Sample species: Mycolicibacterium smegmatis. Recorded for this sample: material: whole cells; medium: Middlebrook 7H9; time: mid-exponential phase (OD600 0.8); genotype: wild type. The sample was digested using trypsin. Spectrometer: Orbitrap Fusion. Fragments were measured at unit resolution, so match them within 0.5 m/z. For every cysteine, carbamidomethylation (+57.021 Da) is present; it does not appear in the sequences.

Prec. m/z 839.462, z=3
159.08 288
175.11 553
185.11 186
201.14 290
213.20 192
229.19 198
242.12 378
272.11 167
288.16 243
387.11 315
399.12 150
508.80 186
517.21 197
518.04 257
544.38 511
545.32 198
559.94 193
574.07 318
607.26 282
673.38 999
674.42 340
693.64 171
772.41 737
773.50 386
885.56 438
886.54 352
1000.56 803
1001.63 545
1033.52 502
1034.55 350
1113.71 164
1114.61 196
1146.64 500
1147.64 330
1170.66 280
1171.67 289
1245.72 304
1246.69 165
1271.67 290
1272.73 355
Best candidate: LQVEHPVTELVTGIDLVEQQIR
Chance of being right: 0.99
PTMs: none
Calculated mass: 2515.3646 Da
Bond coverage: 14 of 21
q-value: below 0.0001
Residues the ladder does not order: L1-Q2, V3-H5, P6-E9
Peak assignments:
y1: 175.11
b2: 242.12
y2: 288.16
b9++: 517.21
y4: 544.38
y4 iso1: 545.32
b10++: 574.07
b5: 607.26
y5: 673.38
y5 iso1: 674.42
b13-H2O++: 693.64
y6: 772.41
y6 iso1: 773.50
y7: 885.56
y8: 1000.56
y8 iso1: 1001.63
b9: 1033.52
b9 iso1: 1034.55
y9: 1113.71
b10: 1146.64
b10 iso1: 1147.64
y10: 1170.66
b21++: 1171.67
b11: 1245.72
b11 iso1: 1246.69
y11: 1271.67